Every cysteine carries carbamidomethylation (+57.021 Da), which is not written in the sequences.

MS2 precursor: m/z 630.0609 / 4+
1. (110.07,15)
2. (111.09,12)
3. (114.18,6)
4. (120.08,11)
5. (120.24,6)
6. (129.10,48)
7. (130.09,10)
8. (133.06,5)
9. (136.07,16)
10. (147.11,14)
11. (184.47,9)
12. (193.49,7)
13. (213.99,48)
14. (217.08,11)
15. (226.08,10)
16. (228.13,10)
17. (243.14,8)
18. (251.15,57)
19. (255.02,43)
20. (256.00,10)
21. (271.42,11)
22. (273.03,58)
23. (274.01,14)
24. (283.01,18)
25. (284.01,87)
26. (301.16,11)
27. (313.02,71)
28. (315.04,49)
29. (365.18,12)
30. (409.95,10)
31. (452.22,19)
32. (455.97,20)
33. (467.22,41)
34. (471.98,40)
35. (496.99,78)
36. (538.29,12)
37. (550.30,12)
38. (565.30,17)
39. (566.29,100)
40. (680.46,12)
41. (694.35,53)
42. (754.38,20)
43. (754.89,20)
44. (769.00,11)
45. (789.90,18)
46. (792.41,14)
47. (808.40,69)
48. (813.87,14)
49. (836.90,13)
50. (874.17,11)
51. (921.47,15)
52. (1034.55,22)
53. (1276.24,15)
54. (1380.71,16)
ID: HLSEVQNMASEEKLEQVLSSMK
Posterior probability: 99%
Alternative assignments: none
Mods: none
Elemental formula: C105H177N29O38S2
Mass error: -4.2 ppm
Cleavages seen: 13 of 21
Order not shown by the fragments: H1-L2, S3-E4, S10-K13, E15-V17, S20-M21
Annotated peaks:
1. (110.07,15) "immonium H"
2. (111.09,12) "n/a"
3. (114.18,6) "n/a"
4. (120.08,11) "n/a"
5. (120.24,6) "n/a"
6. (129.10,48) "y(1)-H2O"
7. (130.09,10) "y(1)-NH3"
8. (133.06,5) "n/a"
9. (136.07,16) "n/a"
10. (147.11,14) "y(1)"
11. (184.47,9) "n/a"
12. (193.49,7) "n/a"
13. (213.99,48) "n/a"
14. (217.08,11) "n/a"
15. (226.08,10) "n/a"
16. (228.13,10) "n/a"
17. (243.14,8) "n/a"
18. (251.15,57) "b(2)"
19. (255.02,43) "n/a"
20. (256.00,10) "n/a"
21. (271.42,11) "n/a"
22. (273.03,58) "n/a"
23. (274.01,14) "n/a"
24. (283.01,18) "n/a"
25. (284.01,87) "n/a"
26. (301.16,11) "n/a"
27. (313.02,71) "n/a"
28. (315.04,49) "n/a"
29. (365.18,12) "y(3)"
30. (409.95,10) "n/a"
31. (452.22,19) "y(4)"
32. (455.97,20) "n/a"
33. (467.22,41) "b(4)"
34. (471.98,40) "n/a"
35. (496.99,78) "n/a"
36. (538.29,12) "a(5)"
37. (550.30,12) "n/a"
38. (565.30,17) "y(5)"
39. (566.29,100) "b(5)"
40. (680.46,12) "n/a"
41. (694.35,53) "b(6)"
42. (754.38,20) "y(13)++"
43. (754.89,20) "y(13)++ iso1"
44. (769.00,11) "n/a"
45. (789.90,18) "y(14)++"
46. (792.41,14) "n/a"
47. (808.40,69) "b(7)"
48. (813.87,14) "n/a"
49. (836.90,13) "n/a"
50. (874.17,11) "n/a"
51. (921.47,15) "y(8)"
52. (1034.55,22) "y(9)"
53. (1276.24,15) "n/a"
54. (1380.71,16) "n/a"

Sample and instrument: The sample originates from Homo sapiens. Precursors were fragmented using HCD.